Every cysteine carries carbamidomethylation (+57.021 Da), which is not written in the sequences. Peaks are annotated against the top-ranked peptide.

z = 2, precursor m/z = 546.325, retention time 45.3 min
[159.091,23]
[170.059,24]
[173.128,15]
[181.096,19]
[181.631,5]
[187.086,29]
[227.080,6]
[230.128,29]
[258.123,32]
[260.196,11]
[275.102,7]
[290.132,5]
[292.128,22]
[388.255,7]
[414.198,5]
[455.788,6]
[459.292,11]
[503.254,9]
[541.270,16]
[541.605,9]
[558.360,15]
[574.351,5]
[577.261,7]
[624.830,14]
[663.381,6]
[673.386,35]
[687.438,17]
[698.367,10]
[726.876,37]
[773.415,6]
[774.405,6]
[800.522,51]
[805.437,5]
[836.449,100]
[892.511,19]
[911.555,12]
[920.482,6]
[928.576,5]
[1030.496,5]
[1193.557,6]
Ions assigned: 260.196 = y2 +IK, 574.351 = y5 +NSI, 687.438 = y6 +L, 800.522 = y7 +L, 928.576 = y8 +Q, 292.128 = b2 +YQ, 911.555 = y8-NH3, 455.788 = y8-H2O^2, 275.102 = b2-NH3
Potential peptides: {"YQLLNSIIK": 0.99}
Intensity explained: 21%
Cleavages seen: 5 of 8
Protein match: Protein LST7 (LST7, P53237)
Measured neutral mass: 1090.635 Da
Order not shown by the fragments: N5-I7, I8-K9

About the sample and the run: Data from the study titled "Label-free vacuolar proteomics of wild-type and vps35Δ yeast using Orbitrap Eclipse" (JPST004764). Source species: Saccharomyces cerevisiae. Recorded for this sample: strain: BY4741; material: isolated vacuoles; genotype: vps35 deletion; time: stationary phase. enzyme=trypsin. The measurements used Orbitrap Eclipse as the mass spectrometer and HCD for fragmentation.